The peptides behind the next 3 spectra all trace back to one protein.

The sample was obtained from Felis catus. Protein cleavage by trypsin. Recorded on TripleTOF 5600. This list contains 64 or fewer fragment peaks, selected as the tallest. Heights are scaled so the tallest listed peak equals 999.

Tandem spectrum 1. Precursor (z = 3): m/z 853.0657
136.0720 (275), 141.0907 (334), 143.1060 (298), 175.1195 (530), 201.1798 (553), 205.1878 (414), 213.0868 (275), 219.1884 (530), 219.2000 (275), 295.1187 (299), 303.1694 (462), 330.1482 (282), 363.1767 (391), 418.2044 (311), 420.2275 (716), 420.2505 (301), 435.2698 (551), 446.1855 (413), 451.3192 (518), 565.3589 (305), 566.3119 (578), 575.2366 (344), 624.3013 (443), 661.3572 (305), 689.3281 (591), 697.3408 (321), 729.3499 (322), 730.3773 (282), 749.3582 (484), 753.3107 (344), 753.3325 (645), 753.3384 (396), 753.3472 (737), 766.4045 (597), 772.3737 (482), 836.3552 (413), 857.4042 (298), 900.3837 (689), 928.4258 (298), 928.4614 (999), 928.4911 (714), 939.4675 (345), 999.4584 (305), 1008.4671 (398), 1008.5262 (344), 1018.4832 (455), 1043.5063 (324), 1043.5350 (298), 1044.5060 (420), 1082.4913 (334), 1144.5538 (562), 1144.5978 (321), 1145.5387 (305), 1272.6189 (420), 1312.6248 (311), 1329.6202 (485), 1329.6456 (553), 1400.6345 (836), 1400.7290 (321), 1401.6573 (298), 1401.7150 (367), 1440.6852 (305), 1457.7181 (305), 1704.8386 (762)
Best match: [iTRAQ8plex]-DM[Oxidation]GEM[Oxidation]VTQGQTDAQYMFLR
Est. probability: 0.99
Other possibilities: -
Fragment assignments: [(175.1195, "y1"), (435.2698, "y3"), (566.3119, "y4"), (624.3013, "b3"), (729.3499, "y12^2"), (753.3384, "b4"), (900.3837, "b5"), (928.4614, "y7"), (999.4584, "b6"), (1043.5063, "y8"), (1044.5060, "y8 13C"), (1082.4913, "b7-H2O"), (1144.5538, "y9"), (1272.6189, "y10"), (1312.6248, "y11-NH3"), (1329.6202, "y11"), (1440.6852, "y12-NH3"), (1457.7181, "y12")]

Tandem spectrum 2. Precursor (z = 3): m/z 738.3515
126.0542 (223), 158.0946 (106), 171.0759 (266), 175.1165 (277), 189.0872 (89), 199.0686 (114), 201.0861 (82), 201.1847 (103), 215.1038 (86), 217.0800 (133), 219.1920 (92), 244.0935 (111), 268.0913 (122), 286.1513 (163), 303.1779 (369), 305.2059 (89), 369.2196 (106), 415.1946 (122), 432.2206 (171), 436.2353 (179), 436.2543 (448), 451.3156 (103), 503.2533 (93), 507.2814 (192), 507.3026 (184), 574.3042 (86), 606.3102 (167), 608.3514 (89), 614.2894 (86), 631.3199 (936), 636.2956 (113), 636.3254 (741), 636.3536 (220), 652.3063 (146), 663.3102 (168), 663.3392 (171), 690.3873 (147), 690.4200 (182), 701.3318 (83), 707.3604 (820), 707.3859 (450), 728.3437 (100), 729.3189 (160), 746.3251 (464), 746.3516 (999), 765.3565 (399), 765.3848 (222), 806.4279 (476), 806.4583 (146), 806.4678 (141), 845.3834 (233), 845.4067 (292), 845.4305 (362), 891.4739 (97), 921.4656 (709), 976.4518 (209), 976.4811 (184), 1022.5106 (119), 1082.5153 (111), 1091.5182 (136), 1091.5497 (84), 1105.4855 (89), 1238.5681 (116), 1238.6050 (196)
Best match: [iTRAQ8plex]-MAEAVDTSEMVNGAAEQR
Est. probability: 0.99
Other possibilities: -
Fragment assignments: [(158.0946, "y1-NH3"), (171.0759, "internal TS-H2O"), (175.1165, "y1"), (189.0872, "internal TS"), (201.0861, "internal AE"), (215.1038, "internal VD"), (217.0800, "internal DT"), (286.1513, "y2-NH3"), (303.1779, "y2"), (415.1946, "y3-NH3"), (432.2206, "y3"), (436.2543, "b1"), (503.2533, "y4"), (507.2814, "b2"), (574.3042, "y5"), (614.2894, "y6-NH3"), (631.3199, "y6"), (636.3254, "b3"), (707.3604, "b4"), (728.3437, "y7-NH3"), (806.4279, "b5"), (845.3834, "y16-NH3^2"), (921.4656, "b6"), (1022.5106, "b7"), (1091.5497, "b8-H2O"), (1238.6050, "b9")]

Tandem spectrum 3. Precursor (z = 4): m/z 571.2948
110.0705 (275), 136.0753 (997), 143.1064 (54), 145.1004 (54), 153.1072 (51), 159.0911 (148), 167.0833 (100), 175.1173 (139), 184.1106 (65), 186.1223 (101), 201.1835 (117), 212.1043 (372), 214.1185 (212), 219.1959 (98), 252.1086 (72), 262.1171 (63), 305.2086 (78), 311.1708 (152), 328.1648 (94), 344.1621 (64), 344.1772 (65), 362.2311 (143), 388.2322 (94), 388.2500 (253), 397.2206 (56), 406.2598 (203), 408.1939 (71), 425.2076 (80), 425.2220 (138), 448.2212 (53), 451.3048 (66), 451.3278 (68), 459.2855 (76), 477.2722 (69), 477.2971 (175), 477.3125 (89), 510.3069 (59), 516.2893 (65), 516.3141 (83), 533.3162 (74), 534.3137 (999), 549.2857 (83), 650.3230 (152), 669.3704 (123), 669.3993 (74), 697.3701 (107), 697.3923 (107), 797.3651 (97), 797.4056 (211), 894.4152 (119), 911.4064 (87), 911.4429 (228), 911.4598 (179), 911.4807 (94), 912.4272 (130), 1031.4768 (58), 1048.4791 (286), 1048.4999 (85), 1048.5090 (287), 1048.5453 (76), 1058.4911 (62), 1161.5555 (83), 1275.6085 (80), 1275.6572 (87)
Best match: [iTRAQ8plex]-TAGYPNVNIHNFTTSWR
Est. probability: 0.99
Other possibilities: -
Fragment assignments: [(110.0705, "imm(H)"), (136.0753, "imm(Y)"), (159.0911, "imm(W)"), (175.1173, "y1"), (186.1223, "internal NV-CO"), (212.1043, "internal PN"), (214.1185, "internal NV"), (252.1086, "internal HN"), (262.1171, "internal NF"), (311.1708, "internal PNV"), (344.1772, "y2-NH3"), (406.2598, "b1"), (459.2855, "b2-H2O"), (477.2971, "b2"), (516.3141, "b3-H2O"), (534.3137, "b3"), (549.2857, "y4"), (650.3230, "y5"), (697.3923, "b4"), (797.4056, "y6"), (894.4152, "y7-NH3"), (911.4429, "y7"), (1031.4768, "y8-NH3"), (1048.4999, "y8"), (1275.6085, "y10")]

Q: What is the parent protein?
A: Spectrin beta chain (SPTBN1, A0ABI7VQT8).